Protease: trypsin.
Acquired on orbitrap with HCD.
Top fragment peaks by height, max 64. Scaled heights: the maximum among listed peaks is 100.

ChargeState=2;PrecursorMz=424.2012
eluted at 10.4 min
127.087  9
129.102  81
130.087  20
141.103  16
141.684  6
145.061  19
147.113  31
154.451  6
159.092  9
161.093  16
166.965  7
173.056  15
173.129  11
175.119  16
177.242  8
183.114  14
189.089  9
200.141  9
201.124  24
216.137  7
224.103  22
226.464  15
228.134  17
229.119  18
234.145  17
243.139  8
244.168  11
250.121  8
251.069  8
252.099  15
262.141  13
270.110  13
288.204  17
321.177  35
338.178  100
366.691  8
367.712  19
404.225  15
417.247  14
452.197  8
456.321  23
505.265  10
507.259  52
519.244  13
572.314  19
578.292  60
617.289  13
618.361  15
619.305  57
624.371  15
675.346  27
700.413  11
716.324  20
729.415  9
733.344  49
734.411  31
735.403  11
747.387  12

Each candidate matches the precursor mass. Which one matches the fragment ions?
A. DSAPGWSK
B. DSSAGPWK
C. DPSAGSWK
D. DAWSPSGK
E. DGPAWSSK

E, sequence DGPAWSSK. b and y ions matched in the spectrum: 3 for A, 2 for B, 2 for C, 2 for D and 10 for E.

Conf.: very strong
Explained peaks: 129.102 is y1-H2O; 130.087 is y1-NH3; 145.061 is a2; 147.113 is y1; 159.092 is immonium W; 173.056 is b2; 216.137 is y2-H2O; 234.145 is y2; 252.099 is b3-H2O; 270.110 is b3; 321.177 is y3; 338.178 is y6 2+; 366.691 is y7 2+; 507.259 is y4; 578.292 is y5; 675.346 is y6